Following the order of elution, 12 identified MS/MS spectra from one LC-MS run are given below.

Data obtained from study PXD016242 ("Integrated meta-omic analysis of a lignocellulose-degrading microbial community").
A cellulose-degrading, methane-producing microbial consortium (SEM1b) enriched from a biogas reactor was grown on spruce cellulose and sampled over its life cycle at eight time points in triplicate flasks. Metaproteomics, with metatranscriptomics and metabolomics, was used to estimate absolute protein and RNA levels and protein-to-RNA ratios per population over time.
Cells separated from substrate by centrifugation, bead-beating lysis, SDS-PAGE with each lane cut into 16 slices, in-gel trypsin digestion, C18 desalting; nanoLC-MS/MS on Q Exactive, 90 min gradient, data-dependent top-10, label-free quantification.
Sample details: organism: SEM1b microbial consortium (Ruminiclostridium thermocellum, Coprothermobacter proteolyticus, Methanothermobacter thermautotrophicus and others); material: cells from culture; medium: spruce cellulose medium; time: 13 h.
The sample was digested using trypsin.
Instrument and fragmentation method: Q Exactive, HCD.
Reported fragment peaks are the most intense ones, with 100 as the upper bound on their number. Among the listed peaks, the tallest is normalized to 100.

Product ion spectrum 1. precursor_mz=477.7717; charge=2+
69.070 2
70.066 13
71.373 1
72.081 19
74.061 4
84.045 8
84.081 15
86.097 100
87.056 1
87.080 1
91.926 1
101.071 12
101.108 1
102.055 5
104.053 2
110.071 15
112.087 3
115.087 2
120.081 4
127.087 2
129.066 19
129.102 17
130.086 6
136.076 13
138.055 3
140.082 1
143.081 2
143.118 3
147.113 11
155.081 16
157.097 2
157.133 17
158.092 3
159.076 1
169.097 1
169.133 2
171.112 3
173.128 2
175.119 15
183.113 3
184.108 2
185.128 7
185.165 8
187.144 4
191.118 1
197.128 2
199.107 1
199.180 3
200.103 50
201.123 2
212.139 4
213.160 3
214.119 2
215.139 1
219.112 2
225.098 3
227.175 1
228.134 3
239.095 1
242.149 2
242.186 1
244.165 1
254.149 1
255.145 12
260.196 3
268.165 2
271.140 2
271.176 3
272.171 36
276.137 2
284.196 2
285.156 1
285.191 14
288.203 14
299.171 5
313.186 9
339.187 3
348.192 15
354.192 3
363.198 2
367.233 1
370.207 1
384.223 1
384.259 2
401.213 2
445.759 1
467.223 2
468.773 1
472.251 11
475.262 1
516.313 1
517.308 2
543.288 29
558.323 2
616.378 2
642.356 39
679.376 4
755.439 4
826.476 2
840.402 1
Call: GAAIVAAEPR, secure, 99%
Ions assigned:
y1	175.12
y2	272.17
y3	401.21
y4	472.25
y5	543.29
y6	642.36
y7	755.44
y8	826.48
b2	129.07
b3	200.10
b4	313.19
y1-NH3	158.09
y2-NH3	255.15
a2	101.07
a4	285.19
int(AA-CO)	115.09
int(AA)	143.08
int(VA-CO)	143.12
int(AI-CO)	157.13
int(VA)	171.11
int(AI)	185.13
int(IV-CO)	185.17
int(IV)	213.16
int(VAA)	242.15
int(AIV)	284.20
Imm-P	70.07
Imm-V	72.08
Imm-E-H2O	84.05
Imm-L/I	86.10
Imm-E	102.06
Imm-R-NH3	112.09

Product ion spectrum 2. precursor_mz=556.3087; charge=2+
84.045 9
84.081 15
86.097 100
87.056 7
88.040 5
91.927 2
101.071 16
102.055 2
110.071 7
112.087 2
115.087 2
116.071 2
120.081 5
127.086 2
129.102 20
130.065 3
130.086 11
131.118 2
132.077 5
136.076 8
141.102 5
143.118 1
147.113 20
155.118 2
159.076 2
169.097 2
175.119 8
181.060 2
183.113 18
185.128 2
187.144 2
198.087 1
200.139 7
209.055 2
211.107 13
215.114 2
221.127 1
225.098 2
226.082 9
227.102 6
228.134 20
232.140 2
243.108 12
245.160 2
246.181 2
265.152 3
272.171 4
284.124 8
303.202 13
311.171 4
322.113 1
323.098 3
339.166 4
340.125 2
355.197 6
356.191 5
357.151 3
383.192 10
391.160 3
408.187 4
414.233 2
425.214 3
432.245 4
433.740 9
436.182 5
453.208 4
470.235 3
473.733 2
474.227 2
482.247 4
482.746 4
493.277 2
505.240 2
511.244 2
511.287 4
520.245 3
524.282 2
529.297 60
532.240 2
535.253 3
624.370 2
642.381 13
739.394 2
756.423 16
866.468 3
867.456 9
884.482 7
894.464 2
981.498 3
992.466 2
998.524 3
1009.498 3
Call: LNQNLPEGVK, secure, 99%
Ions assigned:
y1	147.11
y2	246.18
y3	303.20
y4	432.25
y5	529.30
y5(2+)	265.15
y6	642.38
y7	756.42
y8	884.48
y9	998.52
b2	228.13
b3	356.19
b4	470.24
y1-H2O	129.10
y1-NH3	130.09
y4-H2O	414.23
y5-H2O	511.29
y6-H2O	624.37
y7-NH3	739.39
y8-H2O	866.47
y8-NH3	867.46
y8-H2O(2+)	433.74
y9-NH3	981.50
b2-NH3	211.11
b3-NH3	339.17
b4-NH3	453.21
a2	200.14
int(NQ-CO)	215.11
int(PE)	227.10
int(NQ)	243.11
int(PEG)	284.12
int(NQN)	357.15
int(PEGV)	383.19
Imm-E-H2O	84.05
Imm-K-NH3	84.08
Imm-L/I	86.10
Imm-N	87.06
Imm-Q	101.07
Imm-E	102.06

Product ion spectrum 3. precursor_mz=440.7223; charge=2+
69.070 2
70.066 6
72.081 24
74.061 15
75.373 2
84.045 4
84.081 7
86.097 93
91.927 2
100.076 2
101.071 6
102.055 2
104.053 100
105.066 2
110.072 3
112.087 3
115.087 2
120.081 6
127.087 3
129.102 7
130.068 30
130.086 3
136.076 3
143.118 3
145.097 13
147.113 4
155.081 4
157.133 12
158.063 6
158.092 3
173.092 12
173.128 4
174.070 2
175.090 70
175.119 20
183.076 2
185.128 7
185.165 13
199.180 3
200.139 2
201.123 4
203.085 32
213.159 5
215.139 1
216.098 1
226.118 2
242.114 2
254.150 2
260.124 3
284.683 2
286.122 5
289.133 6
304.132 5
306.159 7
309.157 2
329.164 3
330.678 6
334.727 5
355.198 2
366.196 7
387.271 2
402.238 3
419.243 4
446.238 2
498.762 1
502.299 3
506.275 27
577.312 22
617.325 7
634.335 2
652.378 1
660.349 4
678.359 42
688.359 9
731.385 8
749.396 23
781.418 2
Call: MATASLMR, secure, 99%
Ions assigned:
y1	175.12
y2	306.16
y3	419.24
y4	506.28
y5	577.31
y6	678.36
y7	749.40
b2	203.09
b3	304.13
y1-NH3	158.09
y2-NH3	289.13
y6-H2O	660.35
y6-H2O(2+)	330.68
y7-H2O	731.39
y7-H2O(2+)	366.20
b3-H2O	286.12
a2	175.09
int(AT-CO)	145.10
int(AT-H2O)	155.08
int(AT)	173.09
int(SL-CO)	173.13
int(SL)	201.12
int(TAS-H2O)	242.11
int(TAS)	260.12
Imm-T	74.06
Imm-L/I	86.10
Imm-M	104.05
Imm-R-NH3	112.09

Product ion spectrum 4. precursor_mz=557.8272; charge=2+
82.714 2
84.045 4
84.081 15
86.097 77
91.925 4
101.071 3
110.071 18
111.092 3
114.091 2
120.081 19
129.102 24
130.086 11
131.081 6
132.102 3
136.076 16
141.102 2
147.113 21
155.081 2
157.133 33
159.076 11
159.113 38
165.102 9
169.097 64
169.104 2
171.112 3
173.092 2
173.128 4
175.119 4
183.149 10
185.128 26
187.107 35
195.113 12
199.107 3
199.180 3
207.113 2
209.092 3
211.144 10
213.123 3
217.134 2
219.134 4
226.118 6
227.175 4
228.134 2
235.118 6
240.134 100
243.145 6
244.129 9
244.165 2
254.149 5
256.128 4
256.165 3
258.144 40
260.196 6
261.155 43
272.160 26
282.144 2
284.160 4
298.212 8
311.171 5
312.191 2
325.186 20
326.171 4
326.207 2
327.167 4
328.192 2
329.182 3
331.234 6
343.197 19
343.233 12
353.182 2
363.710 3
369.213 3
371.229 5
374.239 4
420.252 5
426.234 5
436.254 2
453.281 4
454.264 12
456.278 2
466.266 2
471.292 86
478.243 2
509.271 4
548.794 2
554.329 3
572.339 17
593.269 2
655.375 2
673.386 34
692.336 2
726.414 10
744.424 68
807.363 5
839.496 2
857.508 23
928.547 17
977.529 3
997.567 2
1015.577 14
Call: VSALATTPINK, secure, 99%
Ions assigned:
y1	147.11
y2	261.16
y3	374.24
y4	471.29
y5	572.34
y6	673.39
y7	744.42
y8	857.51
y9	928.55
y10	1015.58
b2	187.11
b3	258.14
b4	371.23
y1-H2O	129.10
y1-NH3	130.09
y2-H2O	243.15
y2-NH3	244.13
y4-H2O	453.28
y4-NH3	454.26
y5-H2O	554.33
y6-H2O	655.38
y6-H2O(2+)	328.19
y7-H2O	726.41
y7-H2O(2+)	363.71
y8-H2O	839.50
y8-H2O(2+)	420.25
y10-H2O	997.57
b2-H2O	169.10
b3-H2O	240.13
a2	159.11
a4	343.23
int(SA-CO)	131.08
int(AT-H2O)	155.08
int(AL-CO)	157.13
int(SA)	159.08
int(TP-CO)	171.11
int(AT)	173.09
int(PI-CO)	183.15
int(AL)	185.13
int(TP)	199.11
int(PI)	211.14
int(IN)	228.13
int(SAL-H2O)	254.15
int(ALA)	256.17
int(SAL)	272.16
int(TPI)	312.19
int(PIN)	325.19
int(SALA)	343.20
int(TPIN)	426.23
Imm-K-NH3	84.08
Imm-L/I	86.10

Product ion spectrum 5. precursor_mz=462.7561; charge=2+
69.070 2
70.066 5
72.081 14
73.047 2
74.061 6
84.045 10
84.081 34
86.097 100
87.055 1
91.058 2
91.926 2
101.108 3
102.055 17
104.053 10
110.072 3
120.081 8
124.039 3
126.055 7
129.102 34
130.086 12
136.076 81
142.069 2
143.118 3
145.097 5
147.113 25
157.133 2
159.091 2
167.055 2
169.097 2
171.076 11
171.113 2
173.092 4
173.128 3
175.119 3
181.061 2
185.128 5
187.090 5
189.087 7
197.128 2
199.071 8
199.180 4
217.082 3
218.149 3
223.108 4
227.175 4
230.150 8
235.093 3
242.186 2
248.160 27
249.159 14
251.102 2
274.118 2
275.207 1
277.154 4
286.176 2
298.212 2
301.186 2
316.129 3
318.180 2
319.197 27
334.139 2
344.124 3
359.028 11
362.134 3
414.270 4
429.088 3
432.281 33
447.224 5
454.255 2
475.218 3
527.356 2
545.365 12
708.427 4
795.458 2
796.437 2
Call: ESYILATK, secure, 99%
Ions assigned:
y1	147.11
y2	248.16
y3	319.20
y4	432.28
y5	545.37
y6	708.43
y7	795.46
b2	217.08
y1-H2O	129.10
y1-NH3	130.09
y2-H2O	230.15
y3-H2O	301.19
y4-H2O	414.27
y5-H2O	527.36
b2-H2O	199.07
b3-H2O	362.13
b4-H2O	475.22
a1	102.06
a2	189.09
int(AT-CO)	145.10
int(LA-CO)	157.13
int(AT)	173.09
int(LA)	185.13
int(IL-CO)	199.18
int(SY-CO)	223.11
int(IL)	227.18
int(YI-CO)	249.16
int(SY)	251.10
int(YI)	277.15
int(LAT)	286.18
int(ILA)	298.21
Imm-T	74.06
Imm-E-H2O	84.05
Imm-K-NH3	84.08
Imm-L/I	86.10
Imm-K	101.11
Imm-Y	136.08

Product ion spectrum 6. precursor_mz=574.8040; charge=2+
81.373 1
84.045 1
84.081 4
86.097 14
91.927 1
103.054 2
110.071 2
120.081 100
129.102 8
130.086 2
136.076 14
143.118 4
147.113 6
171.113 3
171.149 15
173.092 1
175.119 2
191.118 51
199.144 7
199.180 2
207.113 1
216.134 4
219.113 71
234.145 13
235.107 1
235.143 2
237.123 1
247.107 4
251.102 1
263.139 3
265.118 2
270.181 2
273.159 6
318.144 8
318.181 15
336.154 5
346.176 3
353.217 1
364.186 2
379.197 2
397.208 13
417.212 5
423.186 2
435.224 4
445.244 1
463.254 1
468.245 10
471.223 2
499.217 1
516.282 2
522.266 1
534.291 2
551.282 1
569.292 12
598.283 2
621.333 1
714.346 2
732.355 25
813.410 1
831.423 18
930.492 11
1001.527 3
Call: FAVVYTAYSK, secure, 99%
Ions assigned:
y1	147.11
y2	234.15
y3	397.21
y4	468.25
y5	569.29
y6	732.36
y7	831.42
y8	930.49
y9	1001.53
b2	219.11
b3	318.18
y1-H2O	129.10
y1-NH3	130.09
y2-H2O	216.13
y3-H2O	379.20
y5-H2O	551.28
y6-H2O	714.35
y7-H2O	813.41
a2	191.12
int(AV-CO)	143.12
int(AV)	171.11
int(VV-CO)	171.15
int(TA)	173.09
int(VV)	199.14
int(AY-CO)	207.11
int(AY)	235.11
int(VY-CO)	235.14
int(YT-CO)	237.12
int(YT-H2O)	247.11
int(YS)	251.10
int(VY)	263.14
int(YT)	265.12
int(AVV)	270.18
int(YTA-H2O)	318.14
int(YTA)	336.15
int(VYT-H2O)	346.18
int(VYT)	364.19
int(TAYS)	423.19
int(VYTA)	435.22
int(VVYT)	463.25
int(YTAY)	499.22
Imm-K-NH3	84.08
Imm-F	120.08
Imm-Y	136.08

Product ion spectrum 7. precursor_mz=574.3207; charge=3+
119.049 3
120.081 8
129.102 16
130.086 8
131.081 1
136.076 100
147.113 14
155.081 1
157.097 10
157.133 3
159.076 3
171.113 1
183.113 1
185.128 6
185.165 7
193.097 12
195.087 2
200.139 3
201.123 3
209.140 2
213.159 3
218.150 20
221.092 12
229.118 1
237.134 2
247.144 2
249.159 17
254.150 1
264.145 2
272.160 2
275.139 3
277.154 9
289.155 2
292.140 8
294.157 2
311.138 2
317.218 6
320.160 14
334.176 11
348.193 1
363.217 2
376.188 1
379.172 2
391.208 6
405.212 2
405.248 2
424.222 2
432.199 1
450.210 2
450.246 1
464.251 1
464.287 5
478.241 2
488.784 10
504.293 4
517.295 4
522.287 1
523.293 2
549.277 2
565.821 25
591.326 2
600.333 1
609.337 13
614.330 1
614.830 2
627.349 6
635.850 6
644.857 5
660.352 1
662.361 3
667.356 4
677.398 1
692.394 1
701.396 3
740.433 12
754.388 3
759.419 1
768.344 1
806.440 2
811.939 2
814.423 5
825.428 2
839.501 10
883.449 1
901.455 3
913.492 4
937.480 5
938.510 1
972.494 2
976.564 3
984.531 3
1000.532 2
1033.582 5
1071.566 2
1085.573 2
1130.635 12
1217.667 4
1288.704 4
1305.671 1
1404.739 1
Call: VGYLASPGHVLYFVAK, secure, 99%
Ions assigned:
y1	147.11
y2	218.15
y3	317.22
y4	464.29
y5	627.35
y6	740.43
y7	839.50
y8	976.56
y8(2+)	488.78
y9	1033.58
y9(2+)	517.30
y10	1130.64
y10(2+)	565.82
y11	1217.67
y11(2+)	609.34
y12	1288.70
y12(2+)	644.86
y13(2+)	701.40
y14(3+)	522.29
b2	157.10
b3	320.16
b13	1404.74
y1-NH3	130.09
y2-H2O	200.14
y2-NH3	201.12
y11-H2O(2+)	600.33
y12-H2O(2+)	635.85
y13-H2O(2+)	692.39
a2	129.10
int(AS-CO)	131.08
int(PG)	155.08
int(LA-CO)	157.13
int(AS)	159.08
int(VA)	171.11
int(LA)	185.13
int(VL-CO)	185.17
int(GY-CO)	193.10
int(GH)	195.09
int(HV-CO)	209.14
int(VL)	213.16
int(GY)	221.09
int(HV)	237.13
int(FV)	247.14
int(YL-CO)	249.16
int(LAS-H2O)	254.15
int(LAS)	272.16
int(YL)	277.15
int(PGH)	292.14
int(GHV)	294.16
int(YF)	311.14
int(GYL)	334.18
int(YLA)	348.19
int(SPGH)	379.17
int(PGHV)	391.21
int(GYLA)	405.21
int(LYF)	424.22
int(PGHVL)	504.29
int(VLYF)	523.29
int(PGHVLY)	667.36
Imm-F	120.08
Imm-Y	136.08

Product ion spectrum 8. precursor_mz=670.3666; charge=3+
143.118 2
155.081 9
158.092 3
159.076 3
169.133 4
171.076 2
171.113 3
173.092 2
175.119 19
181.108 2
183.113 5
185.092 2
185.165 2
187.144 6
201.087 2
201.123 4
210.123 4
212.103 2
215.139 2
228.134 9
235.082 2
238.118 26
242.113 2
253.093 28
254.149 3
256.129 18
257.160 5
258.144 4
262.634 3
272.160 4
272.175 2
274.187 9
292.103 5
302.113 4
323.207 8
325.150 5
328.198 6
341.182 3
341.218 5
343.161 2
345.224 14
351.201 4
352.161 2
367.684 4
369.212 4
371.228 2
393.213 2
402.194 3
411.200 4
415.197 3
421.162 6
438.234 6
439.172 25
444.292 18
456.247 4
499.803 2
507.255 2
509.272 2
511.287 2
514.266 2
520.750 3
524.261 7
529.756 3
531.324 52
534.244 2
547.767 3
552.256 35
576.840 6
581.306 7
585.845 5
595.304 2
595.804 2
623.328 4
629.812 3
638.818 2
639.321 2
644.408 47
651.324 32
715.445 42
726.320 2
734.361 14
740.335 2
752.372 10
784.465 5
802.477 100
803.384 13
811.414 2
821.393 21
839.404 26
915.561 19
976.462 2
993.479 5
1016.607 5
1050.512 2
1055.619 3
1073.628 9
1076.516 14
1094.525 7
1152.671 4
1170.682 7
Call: HDWIVTSPGTISALSVAVR, secure, 99%
Ions assigned:
y1	175.12
y2	274.19
y3	345.22
y4	444.29
y5	531.32
y6	644.41
y7	715.45
y8	802.48
y9	915.56
y10	1016.61
y11	1073.63
y12	1170.68
y12(2+)	585.85
b2	253.09
b3	439.17
b4	552.26
b5	651.32
b6	752.37
b7	839.40
b9	993.48
b10	1094.53
b10(2+)	547.77
y1-NH3	158.09
y2-NH3	257.16
y3-NH3	328.20
y8-H2O	784.47
y10-H2O(2+)	499.80
y11-H2O	1055.62
y12-H2O	1152.67
y12-H2O(2+)	576.84
b2-H2O	235.08
b3-H2O	421.16
b4-H2O	534.24
b6-H2O	734.36
b6-H2O(2+)	367.68
b7-H2O	821.39
b7-H2O(2+)	411.20
b10-H2O	1076.52
b11-H2O(2+)	595.30
b12-H2O(2+)	638.82
a4	524.26
a5	623.33
a7	811.41
int(VA-CO)	143.12
int(PG)	155.08
int(GT)	159.08
int(VA)	171.11
int(VT-H2O)	183.11
int(SP)	185.09
int(TI-CO)	187.14
int(VT)	201.12
int(TI)	215.14
int(PGT-H2O)	238.12
int(SPG)	242.11
int(GTI-H2O)	254.15
int(PGT)	256.13
int(SVA)	258.14
int(GTI)	272.16
int(DW)	302.11
int(TSPG)	343.16
int(PGTI)	369.21
int(ALSV)	371.23
int(DWI)	415.20
int(PGTIS)	456.25
int(DWIV)	514.27
b11-H2O(2+) iso1	595.80
b12-H2O(2+) iso1	639.32

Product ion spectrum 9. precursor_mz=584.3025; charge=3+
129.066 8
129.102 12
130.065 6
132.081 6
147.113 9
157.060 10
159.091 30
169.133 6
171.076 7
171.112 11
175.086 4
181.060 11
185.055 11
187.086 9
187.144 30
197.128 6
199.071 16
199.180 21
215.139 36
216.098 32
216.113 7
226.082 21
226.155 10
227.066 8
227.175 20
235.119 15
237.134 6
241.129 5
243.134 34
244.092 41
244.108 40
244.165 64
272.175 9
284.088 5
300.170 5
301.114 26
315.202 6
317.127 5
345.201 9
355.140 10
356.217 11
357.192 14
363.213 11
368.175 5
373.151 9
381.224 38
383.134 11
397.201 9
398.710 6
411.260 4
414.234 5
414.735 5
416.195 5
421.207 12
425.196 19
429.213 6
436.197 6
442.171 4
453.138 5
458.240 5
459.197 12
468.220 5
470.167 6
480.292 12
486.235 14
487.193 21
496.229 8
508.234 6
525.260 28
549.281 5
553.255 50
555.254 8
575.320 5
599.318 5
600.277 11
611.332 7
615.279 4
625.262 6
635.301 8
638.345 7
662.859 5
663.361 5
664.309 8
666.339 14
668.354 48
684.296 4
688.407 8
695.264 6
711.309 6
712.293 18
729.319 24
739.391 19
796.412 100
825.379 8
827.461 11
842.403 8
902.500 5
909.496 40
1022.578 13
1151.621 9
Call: NEGWIEILGAGMVHPK, secure, 99%
Ions assigned:
y1	147.11
y2	244.17
y3	381.22
y4	480.29
y5	611.33
y6	668.35
y7	739.39
y8	796.41
y8(2+)	398.71
y9	909.50
y10	1022.58
y11	1151.62
b2	244.09
b3	301.11
b4	487.19
b5	600.28
b6	729.32
b7	842.40
y1-H2O	129.10
y2-H2O	226.16
y3-H2O	363.21
b2-H2O	226.08
b2-NH3	227.07
b3-NH3	284.09
b4-NH3	470.17
b6-H2O	711.31
b6-NH3	712.29
b7-NH3	825.38
a2	216.10
a4	459.20
int(GA)	129.07
int(LG)	171.11
int(IL-CO)	199.18
int(IE-CO)	215.14
int(GW-CO)	216.11
int(IL)	227.18
int(HP)	235.12
int(VH)	237.13
int(IE)	243.13
int(GW)	244.11
int(WI-CO)	272.18
int(WI)	300.17
int(GAGM)	317.13
int(EGW-H2O)	355.14
int(IEI)	356.22
int(GWI)	357.19
int(MVH)	368.18
int(EGW)	373.15
int(GMVH)	425.20
int(WIE)	429.21
int(EGWI)	486.24
Imm-W	159.09

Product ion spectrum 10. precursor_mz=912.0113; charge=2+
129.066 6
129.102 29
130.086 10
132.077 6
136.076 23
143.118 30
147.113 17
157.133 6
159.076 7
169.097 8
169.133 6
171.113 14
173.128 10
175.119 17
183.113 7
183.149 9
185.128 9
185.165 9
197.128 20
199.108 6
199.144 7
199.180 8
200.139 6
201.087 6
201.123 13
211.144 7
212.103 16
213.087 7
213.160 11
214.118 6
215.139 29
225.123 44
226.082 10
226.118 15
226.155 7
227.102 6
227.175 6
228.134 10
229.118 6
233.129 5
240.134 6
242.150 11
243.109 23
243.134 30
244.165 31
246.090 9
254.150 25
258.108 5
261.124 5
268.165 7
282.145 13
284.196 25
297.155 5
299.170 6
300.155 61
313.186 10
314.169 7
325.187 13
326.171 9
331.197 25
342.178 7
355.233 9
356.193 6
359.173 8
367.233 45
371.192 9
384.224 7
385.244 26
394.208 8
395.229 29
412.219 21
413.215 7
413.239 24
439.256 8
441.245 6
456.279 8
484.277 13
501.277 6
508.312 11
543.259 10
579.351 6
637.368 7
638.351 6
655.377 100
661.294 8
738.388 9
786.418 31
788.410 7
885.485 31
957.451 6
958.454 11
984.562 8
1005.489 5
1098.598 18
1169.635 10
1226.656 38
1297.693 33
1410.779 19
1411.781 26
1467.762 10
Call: ELGILAGANVVMPNLSPK, secure, 99%
Ions assigned:
y1	147.11
y2	244.17
y3	331.20
y6	655.38
y7	786.42
y8	885.49
y9	984.56
y10	1098.60
y11	1169.64
y12	1226.66
y13	1297.69
y14	1410.78
b2	243.13
b3	300.16
b4	413.24
y1-H2O	129.10
y1-NH3	130.09
y2-H2O	226.16
y3-H2O	313.19
y3-NH3	314.17
y6-H2O	637.37
y6-NH3	638.35
b2-H2O	225.12
b3-H2O	282.15
b4-H2O	395.23
b5-H2O	508.31
b6-H2O	579.35
a2	215.14
a4	385.24
int(AG)	129.07
int(LG-CO)	143.12
int(LA-CO)	157.13
int(LG)	171.11
int(LS-CO)	173.13
int(LS-H2O)	183.11
int(LA)	185.13
int(VV)	199.14
int(IL-CO)	199.18
int(NL-CO)	200.14
int(LS)	201.12
int(PN)	212.10
int(NV)	214.12
int(IL)	227.18
int(NL)	228.13
int(LAG)	242.15
int(GAN)	243.11
int(LGI)	284.20
int(PNL)	325.19
int(GANV)	342.18
int(GILA)	355.23
int(ANVV)	384.22
int(PNLS)	412.22
y14 iso1	1411.78

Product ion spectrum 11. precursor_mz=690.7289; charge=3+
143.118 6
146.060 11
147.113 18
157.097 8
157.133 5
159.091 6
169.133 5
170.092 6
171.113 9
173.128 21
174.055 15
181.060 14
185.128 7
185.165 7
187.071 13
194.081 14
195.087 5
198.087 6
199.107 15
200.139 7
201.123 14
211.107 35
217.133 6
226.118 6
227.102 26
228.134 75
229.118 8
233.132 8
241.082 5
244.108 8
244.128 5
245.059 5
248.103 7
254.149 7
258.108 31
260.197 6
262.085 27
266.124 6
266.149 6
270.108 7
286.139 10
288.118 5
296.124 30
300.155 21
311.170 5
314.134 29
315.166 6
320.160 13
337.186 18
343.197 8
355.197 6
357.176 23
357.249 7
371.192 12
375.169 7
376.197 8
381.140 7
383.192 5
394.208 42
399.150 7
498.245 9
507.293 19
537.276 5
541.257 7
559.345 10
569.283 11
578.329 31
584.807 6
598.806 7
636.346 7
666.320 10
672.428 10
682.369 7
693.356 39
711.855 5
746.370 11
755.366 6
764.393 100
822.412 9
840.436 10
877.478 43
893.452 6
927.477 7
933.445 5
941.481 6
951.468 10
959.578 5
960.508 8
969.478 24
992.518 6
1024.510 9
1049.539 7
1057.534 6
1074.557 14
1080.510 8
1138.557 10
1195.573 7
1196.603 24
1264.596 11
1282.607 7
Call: GVEAVIDKDLASSLLAVELK, probable, 90%
Ions assigned:
y1	147.11
y2	260.20
y5	559.35
y6	672.43
y9	959.58
b2	157.10
b3	286.14
b4	357.18
b9	927.48
y10-NH3(2+)	507.29

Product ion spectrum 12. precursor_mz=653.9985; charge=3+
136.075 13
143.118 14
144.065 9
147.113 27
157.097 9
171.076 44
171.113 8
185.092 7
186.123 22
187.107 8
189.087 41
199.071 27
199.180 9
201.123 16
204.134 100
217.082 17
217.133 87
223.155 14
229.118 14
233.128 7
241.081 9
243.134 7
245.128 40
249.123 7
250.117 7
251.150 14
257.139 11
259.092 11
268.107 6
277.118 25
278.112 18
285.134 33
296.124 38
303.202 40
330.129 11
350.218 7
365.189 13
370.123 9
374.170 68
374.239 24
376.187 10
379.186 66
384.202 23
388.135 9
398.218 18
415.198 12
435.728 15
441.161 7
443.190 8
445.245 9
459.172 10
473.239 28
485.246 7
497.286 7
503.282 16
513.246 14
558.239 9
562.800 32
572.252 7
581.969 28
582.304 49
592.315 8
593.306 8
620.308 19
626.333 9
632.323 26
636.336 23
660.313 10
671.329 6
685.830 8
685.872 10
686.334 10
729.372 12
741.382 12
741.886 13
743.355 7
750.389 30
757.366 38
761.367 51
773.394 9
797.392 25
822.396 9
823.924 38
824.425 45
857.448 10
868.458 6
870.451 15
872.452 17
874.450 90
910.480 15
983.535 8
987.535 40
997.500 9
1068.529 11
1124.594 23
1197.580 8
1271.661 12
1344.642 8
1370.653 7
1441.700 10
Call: ESPFEVFHIIEEEAVGK, secure, 99%
Ions assigned:
y1	147.11
y2	204.13
y3	303.20
y4	374.24
y5	503.28
y6	632.32
y7	761.37
y8	874.45
y9	987.54
y10	1124.59
y10(2+)	562.80
y11	1271.66
y11(2+)	636.34
y12(2+)	685.87
y13(2+)	750.39
y14(2+)	823.92
y15(2+)	872.45
y15(3+)	581.97
b2	217.08
y2-H2O	186.12
y2-NH3	187.11
y7-H2O	743.36
y13-H2O(2+)	741.38
b2-H2O	199.07
b3-H2O	296.12
b4-H2O	443.19
a2	189.09
int(EEA)	330.13
int(EEE-H2O)	370.12
int(PFE)	374.17
int(FEV)	376.19
int(VFH)	384.20
int(EEE)	388.14
int(FHI)	398.22
int(EEEA)	459.17
int(PFEV)	473.24
int(VFHI)	497.29
int(EVFH)	513.25
int(PFEVF)	620.31
int(PFEVFH)	757.37
y15(3+) iso1	582.30
y13-H2O(2+) iso1	741.89
y14(2+) iso1	824.43